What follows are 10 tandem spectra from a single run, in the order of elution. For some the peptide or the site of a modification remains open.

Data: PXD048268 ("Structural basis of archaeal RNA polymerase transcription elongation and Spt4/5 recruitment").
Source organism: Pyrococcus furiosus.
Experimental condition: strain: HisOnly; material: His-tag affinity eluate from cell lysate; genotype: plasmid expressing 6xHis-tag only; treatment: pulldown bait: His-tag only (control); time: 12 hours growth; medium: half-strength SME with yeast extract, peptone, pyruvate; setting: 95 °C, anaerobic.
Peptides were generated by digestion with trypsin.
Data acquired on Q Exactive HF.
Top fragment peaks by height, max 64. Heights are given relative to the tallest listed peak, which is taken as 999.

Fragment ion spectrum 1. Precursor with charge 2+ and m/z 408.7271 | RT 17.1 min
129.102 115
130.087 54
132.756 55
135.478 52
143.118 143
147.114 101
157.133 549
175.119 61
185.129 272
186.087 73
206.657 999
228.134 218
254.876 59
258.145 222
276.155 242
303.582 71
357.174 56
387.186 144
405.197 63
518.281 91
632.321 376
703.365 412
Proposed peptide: LANLEEK 0.99
Monoisotopic mass: 815.4389 Da
Matched intensity: 67%
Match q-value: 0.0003
Observed mass: 815.440 Da
Assigned peaks: 157.133 (a2), 703.365 (y6), 632.321 (y5), 185.129 (b2), 276.155 (y2), 258.145 (y2-H2O), 228.134 (internal NL), 387.186 (y3-H2O), 129.102 (y1-H2O), 147.114 (y1), 518.281 (y4), 186.087 (internal AN), 405.197 (y3), 357.174 (internal NLE), 130.087 (y1-NH3)

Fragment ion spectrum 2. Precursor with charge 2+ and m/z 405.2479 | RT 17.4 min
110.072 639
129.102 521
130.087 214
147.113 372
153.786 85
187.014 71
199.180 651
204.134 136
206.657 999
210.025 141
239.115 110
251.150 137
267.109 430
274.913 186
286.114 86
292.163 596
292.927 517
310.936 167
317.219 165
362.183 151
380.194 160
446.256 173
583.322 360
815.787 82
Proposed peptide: LIHELGK 0.99
Monoisotopic mass: 808.4807 Da
Matched intensity: 67%
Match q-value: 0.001
Observed mass: 808.481 Da
Assigned peaks: 199.180 (a2), 110.072 (H immonium), 292.163 (y5++), 129.102 (y1-H2O), 267.109 (internal HE), 147.113 (y1), 583.322 (y5), 130.087 (y1-NH3), 446.256 (y4), 317.219 (y3), 380.194 (internal IHE), 362.183 (internal IHE-H2O), 251.150 (internal IH), 204.134 (y2), 239.115 (internal HE-CO)

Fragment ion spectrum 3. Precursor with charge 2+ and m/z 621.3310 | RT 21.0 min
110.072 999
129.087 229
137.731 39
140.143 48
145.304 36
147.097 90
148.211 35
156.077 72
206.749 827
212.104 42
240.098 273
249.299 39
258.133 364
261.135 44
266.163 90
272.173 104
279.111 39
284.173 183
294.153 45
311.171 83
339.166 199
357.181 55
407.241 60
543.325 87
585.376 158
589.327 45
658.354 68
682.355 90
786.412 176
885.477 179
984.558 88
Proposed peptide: EQVVQDTAVPR 0.99
Monoisotopic mass: 1240.6412 Da
Matched intensity: 25%
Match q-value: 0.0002
Observed mass: 1240.647 Da
Assigned peaks: 240.098 (b2-H2O), 339.166 (b3-H2O), 885.477 (y8), 786.412 (y7), 272.173 (y2), 984.558 (y9), 543.325 (y5), 658.354 (y6), 357.181 (b3)

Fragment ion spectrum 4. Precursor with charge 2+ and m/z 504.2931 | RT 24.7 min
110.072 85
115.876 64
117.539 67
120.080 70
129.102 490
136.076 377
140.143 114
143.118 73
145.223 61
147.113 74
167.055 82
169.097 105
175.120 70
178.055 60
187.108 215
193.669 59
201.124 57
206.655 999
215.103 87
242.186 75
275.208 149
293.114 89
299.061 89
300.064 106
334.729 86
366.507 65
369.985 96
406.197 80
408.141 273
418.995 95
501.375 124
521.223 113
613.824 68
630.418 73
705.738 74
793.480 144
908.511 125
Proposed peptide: VDYELLKK 0.99
Monoisotopic mass: 1006.5699 Da
Matched intensity: 45%
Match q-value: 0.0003
Observed mass: 1006.572 Da
Assigned peaks: 129.102 (y1-H2O), 136.076 (Y immonium), 408.141 (internal DYE), 187.108 (a2), 275.208 (y2), 793.480 (y6), 908.511 (y7), 501.375 (y4), 521.223 (internal DYEL), 215.103 (b2), 406.197 (internal YEL), 147.113 (y1), 630.418 (y5)

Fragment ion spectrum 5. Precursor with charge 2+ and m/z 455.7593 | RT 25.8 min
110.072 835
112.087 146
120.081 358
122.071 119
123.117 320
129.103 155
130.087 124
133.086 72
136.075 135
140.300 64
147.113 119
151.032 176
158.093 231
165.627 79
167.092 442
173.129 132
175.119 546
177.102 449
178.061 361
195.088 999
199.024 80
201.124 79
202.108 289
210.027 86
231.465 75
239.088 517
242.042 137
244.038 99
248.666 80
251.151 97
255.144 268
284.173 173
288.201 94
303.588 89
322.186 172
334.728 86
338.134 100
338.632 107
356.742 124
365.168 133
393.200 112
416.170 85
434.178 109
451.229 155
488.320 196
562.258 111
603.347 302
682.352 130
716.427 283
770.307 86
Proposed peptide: GHIDLSLR 0.99
Monoisotopic mass: 909.5032 Da
Matched intensity: 39%
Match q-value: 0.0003
Observed mass: 909.504 Da
Assigned peaks: 195.088 (b2), 110.072 (H immonium), 175.119 (y1), 167.092 (a2), 603.347 (y5), 716.427 (y6), 158.093 (y1-NH3), 488.320 (y4), 112.087 (R-NH3 immonium), 288.201 (y2)

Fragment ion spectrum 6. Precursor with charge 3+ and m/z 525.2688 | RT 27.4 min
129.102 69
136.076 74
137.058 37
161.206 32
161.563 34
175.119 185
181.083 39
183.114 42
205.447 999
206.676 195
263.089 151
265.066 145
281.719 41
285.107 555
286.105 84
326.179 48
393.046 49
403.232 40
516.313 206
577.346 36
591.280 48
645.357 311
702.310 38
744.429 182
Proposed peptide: TPVEM[Oxidation]QQVELVER 0.99
Monoisotopic mass: 1572.7818 Da
Matched intensity: 26%
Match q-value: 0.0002
Observed mass: 1572.785 Da
Assigned peaks: 645.357 (y5), 516.313 (y4), 175.119 (y1), 744.429 (y6), 403.232 (y3), 702.310 (b6)

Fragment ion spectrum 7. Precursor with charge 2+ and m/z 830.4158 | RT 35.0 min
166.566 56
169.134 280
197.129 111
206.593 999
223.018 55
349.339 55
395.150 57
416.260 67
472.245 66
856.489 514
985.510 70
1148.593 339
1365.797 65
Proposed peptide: EGEPVYEPTLEQIR 0.60
Observed mass: 1658.817 Da
Assigned peaks: 856.489 (y7), 1148.593 (y9), 416.260 (y3), 395.150 (b4-H2O)

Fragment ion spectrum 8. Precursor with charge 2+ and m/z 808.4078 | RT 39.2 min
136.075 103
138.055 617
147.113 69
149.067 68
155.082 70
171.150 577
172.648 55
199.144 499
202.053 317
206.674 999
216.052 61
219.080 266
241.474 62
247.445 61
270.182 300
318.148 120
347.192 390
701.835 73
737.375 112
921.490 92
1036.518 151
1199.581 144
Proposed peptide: VVAM[Oxidation]YDLANYIAEK 0.99
Monoisotopic mass: 1614.7963 Da
Matched intensity: 54%
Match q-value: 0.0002
Observed mass: 1614.801 Da
Assigned peaks: 171.150 (a2), 199.144 (b2), 347.192 (y3), 270.182 (b3), 219.080 (internal AM[Oxidation]), 1036.518 (y9), 1199.581 (y10), 318.148 (internal VAM[Oxidation]), 737.375 (y6), 136.075 (Y immonium), 921.490 (y8), 147.113 (y1)

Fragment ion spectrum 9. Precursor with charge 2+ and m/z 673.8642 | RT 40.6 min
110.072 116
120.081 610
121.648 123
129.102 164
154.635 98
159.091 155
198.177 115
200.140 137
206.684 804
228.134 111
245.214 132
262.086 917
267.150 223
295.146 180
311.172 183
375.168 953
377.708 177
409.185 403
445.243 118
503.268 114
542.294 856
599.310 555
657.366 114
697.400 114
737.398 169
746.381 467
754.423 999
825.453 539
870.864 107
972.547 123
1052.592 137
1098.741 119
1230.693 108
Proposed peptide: M[Oxidation]NILIFGPPGSGK 0.99
Monoisotopic mass: 1345.7064 Da
Matched intensity: 51%
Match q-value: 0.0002
Observed mass: 1345.714 Da
Assigned peaks: 375.168 (b3), 262.086 (b2), 542.294 (y6), 120.081 (F immonium), 599.310 (y7), 746.381 (y8), 311.172 (b3-CH4SO), 129.102 (y1-H2O), 200.140 (internal NI-CO), 972.547 (y10), 445.243 (y5), 228.134 (internal NI)

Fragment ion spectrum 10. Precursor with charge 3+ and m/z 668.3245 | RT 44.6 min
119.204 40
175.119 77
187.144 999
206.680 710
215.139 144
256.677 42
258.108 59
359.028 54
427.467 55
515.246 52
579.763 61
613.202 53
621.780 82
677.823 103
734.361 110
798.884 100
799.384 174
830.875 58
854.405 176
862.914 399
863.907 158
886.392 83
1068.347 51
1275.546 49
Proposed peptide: TIQELLM[Oxidation]EAYDRGYER 0.90
Monoisotopic mass: 2001.9466 Da
Matched intensity: 45%
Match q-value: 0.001
Observed mass: 2001.952 Da
Assigned peaks: 187.144 (a2), 799.384 (y13-CH4SO++ iso1), 215.139 (b2), 798.884 (y13-CH4SO++), 886.392 (y14-NH3++), 175.119 (y1), 579.763 (y9++), 830.875 (y13++), 515.246 (y8++)